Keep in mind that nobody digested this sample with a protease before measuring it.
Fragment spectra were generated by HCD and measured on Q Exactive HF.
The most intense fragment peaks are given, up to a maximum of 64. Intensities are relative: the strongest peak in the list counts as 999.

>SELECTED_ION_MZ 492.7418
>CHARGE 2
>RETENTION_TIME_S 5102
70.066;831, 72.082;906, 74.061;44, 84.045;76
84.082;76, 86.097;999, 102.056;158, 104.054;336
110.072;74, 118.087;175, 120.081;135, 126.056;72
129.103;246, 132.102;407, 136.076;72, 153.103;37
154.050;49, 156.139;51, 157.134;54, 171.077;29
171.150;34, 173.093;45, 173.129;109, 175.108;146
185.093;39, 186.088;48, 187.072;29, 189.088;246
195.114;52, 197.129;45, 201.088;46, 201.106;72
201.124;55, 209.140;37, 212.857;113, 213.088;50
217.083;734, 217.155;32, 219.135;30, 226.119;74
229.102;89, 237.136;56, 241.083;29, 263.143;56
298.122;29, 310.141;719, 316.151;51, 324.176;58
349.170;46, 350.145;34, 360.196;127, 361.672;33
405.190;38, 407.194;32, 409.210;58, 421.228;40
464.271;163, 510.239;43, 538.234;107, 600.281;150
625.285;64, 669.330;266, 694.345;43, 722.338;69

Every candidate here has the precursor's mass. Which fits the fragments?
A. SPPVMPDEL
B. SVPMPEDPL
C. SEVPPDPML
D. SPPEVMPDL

C

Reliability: very high
Identified fragments:
70.066: imm. P
72.082: imm. V
84.045: imm. E-H2O
86.097: imm. L/I
102.056: imm. E
104.054: imm. M
132.102: y1
185.093: int PD-CO
189.088: a2
195.114: int PP
197.129: int VP
201.106: int PM-CO
213.088: int PD
217.083: b2
229.102: int PM
263.143: y2
310.141: int PPD
316.151: b3
360.196: y3
407.194: int PPDP
409.210: int VPPD
538.234: int PPDPM
625.285: b6
669.330: y6
694.345: a7
722.338: b7